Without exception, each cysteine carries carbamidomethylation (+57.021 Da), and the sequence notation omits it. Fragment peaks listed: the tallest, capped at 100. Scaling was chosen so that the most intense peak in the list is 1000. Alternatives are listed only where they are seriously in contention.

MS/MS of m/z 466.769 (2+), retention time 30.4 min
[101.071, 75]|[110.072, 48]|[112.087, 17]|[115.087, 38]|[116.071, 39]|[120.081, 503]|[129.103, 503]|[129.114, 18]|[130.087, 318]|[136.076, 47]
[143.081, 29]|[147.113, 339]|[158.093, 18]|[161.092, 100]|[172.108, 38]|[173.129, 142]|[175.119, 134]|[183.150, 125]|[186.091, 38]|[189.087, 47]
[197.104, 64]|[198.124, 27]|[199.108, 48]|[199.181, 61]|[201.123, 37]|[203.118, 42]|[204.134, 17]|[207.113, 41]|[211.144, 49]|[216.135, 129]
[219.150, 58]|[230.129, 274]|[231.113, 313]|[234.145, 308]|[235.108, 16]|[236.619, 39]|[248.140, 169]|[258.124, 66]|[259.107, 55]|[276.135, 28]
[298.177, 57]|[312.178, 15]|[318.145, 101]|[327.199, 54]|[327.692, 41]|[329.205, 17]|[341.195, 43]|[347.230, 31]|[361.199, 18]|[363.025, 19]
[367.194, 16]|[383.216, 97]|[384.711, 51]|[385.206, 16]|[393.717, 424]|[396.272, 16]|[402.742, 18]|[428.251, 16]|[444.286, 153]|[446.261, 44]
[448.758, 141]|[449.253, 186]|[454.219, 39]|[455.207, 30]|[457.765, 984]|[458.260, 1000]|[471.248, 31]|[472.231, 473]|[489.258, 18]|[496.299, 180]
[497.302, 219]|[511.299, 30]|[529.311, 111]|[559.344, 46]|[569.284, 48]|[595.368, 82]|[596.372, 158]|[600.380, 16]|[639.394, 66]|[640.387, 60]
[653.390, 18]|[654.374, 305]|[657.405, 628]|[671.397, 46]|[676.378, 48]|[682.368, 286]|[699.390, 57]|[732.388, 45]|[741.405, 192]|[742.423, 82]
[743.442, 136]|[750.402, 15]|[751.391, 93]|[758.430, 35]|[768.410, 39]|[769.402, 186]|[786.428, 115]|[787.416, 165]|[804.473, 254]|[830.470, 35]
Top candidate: QFGRPLSK
Reliability: 99%
Modifications: none
Elemental formula: C42H69N13O11
Bond coverage: 7 of 7
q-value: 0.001
Source protein: Butyryl-CoA dehydrogenase (bcd2, Q18AQ1)
Protein's organism: Clostridioides difficile
Observed mass: 931.523 Da
Specificity: one end was not made by the enzyme
Explained peaks: 101.07 is a1, 112.09 is imm R-NH3, 120.08 is imm F, 129.10 is y1-H2O, 129.11 is imm R, 130.09 is y1-NH3, 147.11 is y1, 173.13 is internal-LS-CO, 183.15 is internal-PL-CO, 201.12 is internal-LS, 211.14 is internal-PL, 216.14 is y2-H2O, 234.15 is y2, 236.62 is b4-NH3 2+, 248.14 is a2, 258.12 is b2-H2O, 259.11 is b2-NH3, 276.14 is b2, 298.18 is internal-PLS, 329.21 is y6 2+, 341.20 is b6-H2O 2+, 347.23 is y3, 361.20 is internal-FGR, 384.71 is b7-H2O 2+, 385.21 is b7-NH3 2+, 393.72 is b7 2+, 402.74 is y7 2+, 444.29 is y4, 457.77 is prec-H2O 2+, 458.26 is prec-NH3 2+, 471.25 is b4-H2O, 472.23 is b4-NH3, 489.26 is b4, 569.28 is b5-NH3, 600.38 is y5, 639.39 is y6-H2O, 657.41 is y6, 671.40 is a6, 682.37 is b6-NH3, 699.39 is b6, 758.43 is a7, 768.41 is b7-H2O, 769.40 is b7-NH3, 786.43 is b7, 804.47 is y7

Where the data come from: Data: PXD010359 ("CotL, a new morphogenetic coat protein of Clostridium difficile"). Species of origin: Clostridioides difficile 630. Sample conditions: strain: 630; material: spores; extract: total spore proteins, urea 8 M. Digestion enzyme: trypsin. The measurements used Q Exactive HF as the mass spectrometer and HCD for fragmentation.